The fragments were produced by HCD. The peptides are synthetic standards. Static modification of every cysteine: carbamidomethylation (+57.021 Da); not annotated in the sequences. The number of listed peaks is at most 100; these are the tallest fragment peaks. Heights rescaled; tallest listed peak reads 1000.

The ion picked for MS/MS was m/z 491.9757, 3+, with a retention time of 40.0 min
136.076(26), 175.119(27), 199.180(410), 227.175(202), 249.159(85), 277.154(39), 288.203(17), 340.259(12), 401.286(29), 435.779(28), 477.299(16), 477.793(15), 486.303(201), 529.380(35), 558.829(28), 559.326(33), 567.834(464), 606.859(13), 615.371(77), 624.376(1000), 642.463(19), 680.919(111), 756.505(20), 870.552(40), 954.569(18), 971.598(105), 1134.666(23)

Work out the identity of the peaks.
175.119 y1 +R | 288.203 y2 +I | 401.286 y3 +I | 529.380 y4 +K | 642.463 y5 +L | 756.505 y6 +N | 870.552 y7 +N | 435.779 y7²⁺ | 971.598 y8 +T | 486.303 y8²⁺ | 1134.666 y9 +Y | 567.834 y9²⁺ | 624.376 y10²⁺ +I | 680.919 y11²⁺ +I | 227.175 b2 +II | 340.259 b3 +I | 954.569 y8-NH3 | 477.299 y8-H2O²⁺ | 477.793 y8-NH3²⁺ | 558.829 y9-H2O²⁺ | 559.326 y9-NH3²⁺ | 615.371 y10-H2O²⁺ | 199.180 a2 | 249.159 internal IY-CO | 277.154 internal IY | 136.076 imm(Y)

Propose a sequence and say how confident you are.
- IIIYTNNLKIIR (99%)

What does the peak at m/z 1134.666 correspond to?
Ion: y9. m/z: 1134.666. Corresponds to the last 9 residues (YTNNLKIIR), charge 1+.

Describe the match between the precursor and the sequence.
That is an error of -1.8 ppm, since the calculated m/z is 491.9766.